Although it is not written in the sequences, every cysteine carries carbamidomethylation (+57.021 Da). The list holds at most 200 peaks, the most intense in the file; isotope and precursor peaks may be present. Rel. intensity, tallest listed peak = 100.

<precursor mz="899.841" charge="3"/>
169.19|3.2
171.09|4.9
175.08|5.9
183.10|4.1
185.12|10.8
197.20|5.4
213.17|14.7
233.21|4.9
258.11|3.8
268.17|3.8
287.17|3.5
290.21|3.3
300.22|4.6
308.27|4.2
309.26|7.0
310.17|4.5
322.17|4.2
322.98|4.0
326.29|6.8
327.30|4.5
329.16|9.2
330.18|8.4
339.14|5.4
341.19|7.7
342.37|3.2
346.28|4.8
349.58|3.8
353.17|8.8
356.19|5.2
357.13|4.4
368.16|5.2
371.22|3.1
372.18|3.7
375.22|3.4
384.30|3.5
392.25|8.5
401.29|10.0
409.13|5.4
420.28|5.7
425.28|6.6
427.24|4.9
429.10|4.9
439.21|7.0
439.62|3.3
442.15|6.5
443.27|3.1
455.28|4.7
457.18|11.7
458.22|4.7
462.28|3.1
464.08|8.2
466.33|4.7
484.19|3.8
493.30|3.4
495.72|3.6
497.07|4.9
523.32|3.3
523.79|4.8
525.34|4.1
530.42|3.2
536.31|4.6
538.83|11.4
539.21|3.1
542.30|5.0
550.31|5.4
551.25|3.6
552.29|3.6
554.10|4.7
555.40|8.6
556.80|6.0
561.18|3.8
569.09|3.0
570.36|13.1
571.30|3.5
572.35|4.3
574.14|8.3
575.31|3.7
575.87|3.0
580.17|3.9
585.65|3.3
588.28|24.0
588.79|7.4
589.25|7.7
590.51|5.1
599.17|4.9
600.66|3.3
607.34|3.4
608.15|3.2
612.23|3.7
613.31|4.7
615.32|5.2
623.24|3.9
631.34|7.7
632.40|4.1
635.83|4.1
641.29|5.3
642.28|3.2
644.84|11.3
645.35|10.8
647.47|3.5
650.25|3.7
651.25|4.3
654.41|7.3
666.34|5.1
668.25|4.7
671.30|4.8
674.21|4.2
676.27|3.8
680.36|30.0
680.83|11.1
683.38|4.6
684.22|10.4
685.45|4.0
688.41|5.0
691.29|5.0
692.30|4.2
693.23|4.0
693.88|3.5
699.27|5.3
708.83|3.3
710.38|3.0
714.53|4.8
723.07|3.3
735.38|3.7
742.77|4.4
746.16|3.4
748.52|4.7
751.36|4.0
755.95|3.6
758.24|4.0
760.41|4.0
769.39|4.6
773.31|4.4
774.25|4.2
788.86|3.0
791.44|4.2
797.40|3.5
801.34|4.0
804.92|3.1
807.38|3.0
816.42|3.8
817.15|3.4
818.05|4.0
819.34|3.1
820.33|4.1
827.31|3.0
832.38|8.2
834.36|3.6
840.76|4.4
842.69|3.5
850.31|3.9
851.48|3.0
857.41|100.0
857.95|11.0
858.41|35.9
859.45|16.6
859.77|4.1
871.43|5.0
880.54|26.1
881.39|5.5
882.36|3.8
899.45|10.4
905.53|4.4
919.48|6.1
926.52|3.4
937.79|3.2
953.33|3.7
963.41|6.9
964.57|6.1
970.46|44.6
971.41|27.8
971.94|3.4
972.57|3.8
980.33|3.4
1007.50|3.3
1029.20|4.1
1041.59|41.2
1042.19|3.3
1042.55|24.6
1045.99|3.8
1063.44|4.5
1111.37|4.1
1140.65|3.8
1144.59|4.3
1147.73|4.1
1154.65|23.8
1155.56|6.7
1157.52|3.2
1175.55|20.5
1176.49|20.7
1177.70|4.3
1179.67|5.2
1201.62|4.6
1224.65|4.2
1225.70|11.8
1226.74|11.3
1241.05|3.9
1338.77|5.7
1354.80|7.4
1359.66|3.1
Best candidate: LVISASM[+15.9949]TVQELALALAIPETEIIR
Reliability: very strong, 99%
Calculated monoisotopic mass: 2696.5034 Da; Backbone bonds with an ion: 14 of 24; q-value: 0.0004; Source protein: Translation initiation factor IF-2 (infB, Q10XM3); Protein positions: 475-499; Organism: Trichodesmium erythraeum; Neutral mass: 2696.501 Da; Residues the ladder does not order: L1-V2, S4-E11, T21-E22
Fragment ions: 175.08: y1; 401.29: y3; 631.34: y5; 760.41: y6; 857.41: y7; 970.46: y8; 1041.59: y9; 1154.65: y10; 1225.70: y11; 1338.77: y12; 213.17: b2; 326.29: b3; 1175.55: b11; 588.28: b11++; 644.84: b12++; 1359.66: b13; 680.36: b13++; 185.12: a2; 632.40: y5 isotope; 971.41: y8 isotope; 1155.56: y10 isotope; 1226.74: y11 isotope

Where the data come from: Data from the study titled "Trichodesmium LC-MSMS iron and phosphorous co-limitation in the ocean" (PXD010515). The sample was obtained from Trichodesmium erythraeum IMS101. Conditions of this sample: strain: IMS101. Enzymatic digestion was performed using trypsin. Spectra were acquired on Orbitrap Fusion. Fragment masses are of low resolution, good to about 0.5 m/z.